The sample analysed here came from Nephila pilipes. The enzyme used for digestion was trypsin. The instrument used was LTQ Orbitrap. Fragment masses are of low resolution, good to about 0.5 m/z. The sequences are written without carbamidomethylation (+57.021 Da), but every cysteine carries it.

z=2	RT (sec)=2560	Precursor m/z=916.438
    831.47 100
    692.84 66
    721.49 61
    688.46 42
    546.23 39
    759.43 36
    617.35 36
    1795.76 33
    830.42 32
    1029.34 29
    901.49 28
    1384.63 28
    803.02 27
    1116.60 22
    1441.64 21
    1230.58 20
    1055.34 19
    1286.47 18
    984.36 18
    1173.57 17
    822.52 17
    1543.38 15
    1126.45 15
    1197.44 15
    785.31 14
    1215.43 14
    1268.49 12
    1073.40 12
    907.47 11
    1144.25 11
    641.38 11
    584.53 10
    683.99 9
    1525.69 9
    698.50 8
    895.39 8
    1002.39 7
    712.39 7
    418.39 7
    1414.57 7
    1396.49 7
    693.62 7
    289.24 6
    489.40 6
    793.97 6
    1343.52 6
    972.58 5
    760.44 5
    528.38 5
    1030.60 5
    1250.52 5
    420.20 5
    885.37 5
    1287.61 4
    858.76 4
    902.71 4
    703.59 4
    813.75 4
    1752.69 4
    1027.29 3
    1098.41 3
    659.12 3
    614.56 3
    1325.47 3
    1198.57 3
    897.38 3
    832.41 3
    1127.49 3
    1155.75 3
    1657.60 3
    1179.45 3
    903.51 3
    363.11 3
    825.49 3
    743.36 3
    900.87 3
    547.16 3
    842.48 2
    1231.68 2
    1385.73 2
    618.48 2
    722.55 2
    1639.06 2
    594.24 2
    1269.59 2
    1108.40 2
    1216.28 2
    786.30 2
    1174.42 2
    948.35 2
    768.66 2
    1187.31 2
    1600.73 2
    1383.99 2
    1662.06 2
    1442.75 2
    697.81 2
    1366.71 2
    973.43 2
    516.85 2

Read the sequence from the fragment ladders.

Precursor at m/z 916.438 and 2+, hence neutral mass 1830.861 Da.

The y ions, taken from the C-terminus, build up from water plus a proton (19.018):
y? 289.24: +270.22 = a gap that fits N + R (order open)
y? 546.23: +256.99 = a gap that fits A + W, or C(+57.02) + P, or E + K/Q, or R + T (order open)
y? 617.35: +71.12 = A
y? 688.46: +71.11 = A
y? 759.43: +70.97 = A
y? 830.42: +70.99 = A
y? 901.49: +71.07 = A
y? 972.58: +71.09 = A
y? 1029.34: +56.76 = G
y? 1116.60: +87.26 = S
y? 1173.57: +56.97 = G
y? 1230.58: +57.01 = G
y? 1384.63: +154.05 = a gap that fits G + P (order open)
y? 1441.64: +57.01 = G
From the end of the y ladder to the whole peptide (MH+): 390.23 = residues left unassigned

b ladder (N-terminus first), start = proton (1.007):
b? 1002.39: +1001.38 = residues left unassigned
b? 1073.40: +71.01 = A
b? 1286.47: +213.07 = a gap that fits G + R, or N + V (order open)
b? 1343.52: +57.05 = G
b? 1414.57: +71.05 = A
b? 1600.73: +186.16 = a gap that fits W, or A + D, or E + G, or S + V (order open)
How far from the last b ion to MH+ minus water? 213.13 = a gap that fits G + R, or N + V (order open)

From b 1414.57, y 289.24 and the neutral mass: 129.07 = E
From b 1600.73, y 289.24 and the neutral mass: 57.09 = G

Together the steps give (390.23 Da)G(154.05 Da)GGSGAAAAAAGAEG(213.13 Da), with each open stretch written as its mass.

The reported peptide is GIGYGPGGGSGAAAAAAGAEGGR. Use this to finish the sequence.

- GIGY: calculated 390.190, observed 390.23
- PG: calculated 154.074, observed 154.05
- GR: calculated 213.123, observed 213.13
Whole peptide: calculated 1830.861 Da, measured 1830.861.

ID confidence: secure
Matched peaks:
289.24	y(3)
363.11	a(4)
420.20	a(5)
546.23	y(6)
547.16	y(6) M+1
617.35	y(7)
618.48	y(7) M+1
641.38	b(8)-H2O
683.99	y(18)-H2O^2+
688.46	y(8)
692.84	y(18)^2+
721.49	y(19)^2+
759.43	y(9)
760.44	y(9) M+1
785.31	b(10)-H2O
803.02	y(20)^2+
822.52	y(21)-H2O^2+
830.42	y(10)
831.47	y(21)^2+
842.48	b(11)-H2O
901.49	y(11)
907.47	parent-H2O^2+
972.58	y(12)
973.43	y(12) M+1
984.36	b(13)-H2O
1002.39	b(13)
1029.34	y(13)
1073.40	b(14)
1116.60	y(14)
1126.45	b(15)-H2O
1127.49	b(15)-H2O M+1
1173.57	y(15)
1174.42	y(15) M+1
1197.44	b(16)-H2O
1198.57	b(16)-H2O M+1
1230.58	y(16)
1231.68	y(16) M+1
1268.49	b(17)-H2O
1286.47	b(17)
1343.52	b(18)
1366.71	y(18)-H2O
1384.63	y(18)
1385.73	y(18) M+1
1414.57	b(19)
1441.64	y(19)
1442.75	y(19) M+1
1525.69	b(20)-H2O
1600.73	b(21)